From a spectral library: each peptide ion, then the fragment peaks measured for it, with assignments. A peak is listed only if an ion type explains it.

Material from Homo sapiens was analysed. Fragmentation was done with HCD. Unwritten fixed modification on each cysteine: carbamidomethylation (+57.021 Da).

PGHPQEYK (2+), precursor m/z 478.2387
110.072  60 Imm-H,
127.087  3 a2,
129.103  17 y1-18,
130.087  9 y1-17,
136.077  11 Imm-Y,
147.114  16 y1,
155.083  6 b2,
167.093  4 internal GH-28,
195.089  8 internal GH,
226.120  9 internal PQ,
235.120  3 internal HP,
258.110  2 internal QE,
264.147  5 a3,
274.131  1 b3-18,
292.142  32 b3,
292.169  4 y2-18,
310.178  28 y2,
323.654  4 b6^2,
332.671  2 y5^2,
355.163  20 internal PQE,
401.201  25 y6^2,
421.214  7 y3-18,
429.712  8 y7^2,
439.222  6 y3,
469.235  2 prec-18^2,
469.723  1 prec-17^2,
492.226  4 internal HPQE,
517.253  5 b5,
518.227  9 internal PQEY,
550.253  4 y4-17,
567.285  5 y4,
618.304  4 a6,
646.300  23 b6,
664.334  100 y5,
781.370  4 a7,
783.385  3 y6-18,
801.395  6 y6,
809.365  8 b7,
858.415  15 y7
P(correct): 0.99

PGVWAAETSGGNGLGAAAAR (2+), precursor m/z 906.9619
127.089  5 a2,
155.084  59 b2,
159.094  16 Imm-W,
175.122  17 y1,
226.158  21 a3,
228.137  22 internal GLG,
230.133  2 internal WA-28,
246.159  12 y2,
254.154  77 b3,
258.126  12 internal WA,
286.159  2 internal VW,
317.199  14 y3,
329.165  7 internal WAA,
343.182  2 internal GVW,
357.196  3 internal VWA,
388.236  13 y4,
412.243  25 a4,
440.236  35 b4,
458.211  7 internal WAAE,
459.273  6 y5,
483.282  22 a5,
511.274  67 b5,
516.294  23 y6,
554.314  14 a6,
582.312  38 b6,
629.381  4 y7,
683.366  8 a7,
686.407  18 y8,
711.357  27 b7,
780.397  2 y17^2,
800.449  13 y9,
812.407  12 b8,
857.473  24 y10,
881.423  3 b9-18,
897.967  8 prec-18^2,
914.494  52 y11,
984.505  5 y12-17,
1001.526  67 y12,
1102.576  89 y13,
1213.615  8 y14-18,
1231.623  68 y14,
1284.647  3 y15-18,
1302.661  100 y15,
1356.676  5 y16-17,
1373.700  72 y16,
1542.757  2 y17-17,
1559.783  24 y17
P(correct): 0.99

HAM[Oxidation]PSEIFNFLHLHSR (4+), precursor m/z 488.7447
110.072  44 Imm-H,
120.081  88 Imm-F,
175.119  27 y1,
178.573  6 b3^2,
209.103  33 b2,
233.165  20 internal IF-28,
234.124  17 internal FN-28,
245.094  7 internal M[Oxidation]P,
251.149  12 internal LH,
261.158  5 internal IF,
261.610  39 b5-18^2,
262.118  59 internal FN,
262.151  37 y2,
270.615  18 b5^2,
292.139  8 b3-64,
325.180  28 y5^2,
326.132  7 b6-18^2,
338.128  54 b3-18,
356.138  54 b3,
375.204  7 internal IFN,
399.210  51 y3,
409.187  19 internal FNF,
455.256  11 y7^2,
494.278  7 y4-18,
503.765  6 y8-17^2,
512.292  81 y4,
522.212  18 b5-18,
576.805  6 y9-18^2,
577.300  7 y9-17^2,
585.813  45 y9^2,
605.267  6 b6-64,
632.328  5 y5-17,
649.351  100 y5,
651.253  8 b6-18,
669.265  47 b6,
762.435  45 y6,
909.511  27 y7
P(correct): 0.99

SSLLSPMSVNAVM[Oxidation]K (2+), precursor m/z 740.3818
104.053  4 Imm-M,
129.103  6 y1-18,
147.113  6 y1,
175.071  9 b2,
270.145  83 b3-18,
288.156  63 b3,
294.148  13 y2,
296.197  7 internal SLL-18,
314.208  10 internal SLL,
316.133  5 internal SPM,
373.245  8 a4,
383.230  4 b4-18,
401.240  19 b4,
460.278  7 a5,
464.255  5 y4,
470.262  13 b5-18,
488.272  17 b5,
496.749  23 y9^2,
540.265  11 y10^2,
578.299  10 y5,
600.279  5 internal PMSVNA,
677.366  6 y6,
764.397  12 y7,
895.439  6 y8,
928.492  27 y9-64,
992.491  100 y9,
1015.523  15 y10-64,
1079.523  59 y10,
1128.609  4 y11-64,
1192.605  13 y11
P(correct): 0.99

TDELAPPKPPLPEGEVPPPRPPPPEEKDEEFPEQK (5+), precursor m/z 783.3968
275.171  10 y2,
284.124  5 internal PEG,
308.196  5 internal PPL,
323.207  27 internal PPK,
328.113  6 b3-18,
346.124  52 b3,
355.161  4 internal PEQ,
358.160  13 internal DEL,
429.197  4 internal DELA,
431.211  5 a4,
441.197  4 b4-18,
448.267  4 internal PPPR,
459.207  18 b4,
483.260  4 y4-18,
484.238  10 y4-17,
501.266  28 y4,
512.234  21 b5-18,
530.242  14 b5,
571.315  20 b11-18^2,
575.275  6 y9^2,
630.397  26 internal PPKPPL,
639.796  7 y10^2,
648.333  13 y5,
716.020  6 y18^3,
748.370  50 y19^3,
777.374  5 y6,
898.422  3 y15^2,
906.419  10 y7,
918.782  5 y24^3,
1021.174  35 y27^3,
1024.998  11 y17^2,
1064.519  4 y18-18^2,
1073.527  19 y18^2,
1096.229  4 y29^3,
1113.048  6 y19-18^2,
1113.557  13 y19-18^2 iso1,
1122.051  100 y19^2,
1141.623  26 b11-18,
1149.542  4 y9,
1159.635  11 b11,
1171.586  6 y20^2,
1264.623  6 y22^2,
1377.668  4 y24^2,
1504.681  3 y12,
1795.825  3 y15
P(correct): 0.99